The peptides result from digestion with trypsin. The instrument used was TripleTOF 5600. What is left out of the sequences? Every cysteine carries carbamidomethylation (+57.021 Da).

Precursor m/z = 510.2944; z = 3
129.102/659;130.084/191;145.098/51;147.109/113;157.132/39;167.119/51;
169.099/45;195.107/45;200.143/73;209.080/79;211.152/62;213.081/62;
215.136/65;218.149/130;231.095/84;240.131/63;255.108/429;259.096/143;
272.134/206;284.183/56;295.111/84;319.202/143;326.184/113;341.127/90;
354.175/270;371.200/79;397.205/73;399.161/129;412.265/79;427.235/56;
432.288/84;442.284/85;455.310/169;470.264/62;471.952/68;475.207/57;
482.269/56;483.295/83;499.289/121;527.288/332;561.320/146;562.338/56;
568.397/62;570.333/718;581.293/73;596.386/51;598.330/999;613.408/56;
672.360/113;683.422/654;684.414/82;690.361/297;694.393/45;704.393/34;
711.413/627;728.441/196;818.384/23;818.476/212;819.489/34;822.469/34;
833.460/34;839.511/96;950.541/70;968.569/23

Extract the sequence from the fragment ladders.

Precursor record: m/z 510.2944 | charge 3+ | neutral mass 1527.861 Da.

The y series goes from the C-terminus, and its starting value is water plus a proton (19.018):
y2 218.149: +199.131 = possibly A + K (order not shown)
y3 319.202: +101.053 = T
y4 432.288: +113.086 = L/I
y5 561.320: +129.032 = E
y6 690.361: +129.041 = E
y7 818.476: +128.115 = K
From: last y ion; to: whole peptide (MH+); difference: 710.39 = a gap (residues unknown)

The b ladder begins at 1.007 (a proton) and is read from the N-terminus:
b2 272.134: +271.127 = possibly D + R (order not shown)
b3 371.200: +99.066 = V
b4 470.264: +99.064 = V
b5 527.288: +57.024 = G
b6 598.330: +71.042 = A
b7 711.413: +113.083 = L/I
b8 839.511: +128.098 = K
b9 968.569: +129.058 = E

Result: {271.127}VVGALKEELT{199.131}, incomplete where a mass is shown. Leu and Ile weigh the same, so both are written L.

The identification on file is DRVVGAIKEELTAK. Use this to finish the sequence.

Gap 271.127 -> DR (271.128)
Gap 199.131 -> AK (199.132)
Peptide mass: 1527.862 Da (calculated).

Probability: 0.99
Peak assignments: 129.102 y1-H2O, 130.084 y1-NH3, 215.136 internal LT, 218.149 y2, 255.108 b2-NH3, 272.134 b2, 319.202 y3, 354.175 b3-NH3, 371.200 b3, 412.265 internal RVVG, 432.288 y4, 470.264 b4, 471.952 y13+++, 527.288 b5, 561.320 y5, 570.333 a6, 581.293 b6-NH3, 598.330 b6, 672.360 y6-H2O, 683.422 a7, 690.361 y6, 694.393 b7-NH3, 711.413 b7, 818.476 y7, 822.469 b8-NH3, 839.511 b8, 950.541 b9-H2O, 968.569 b9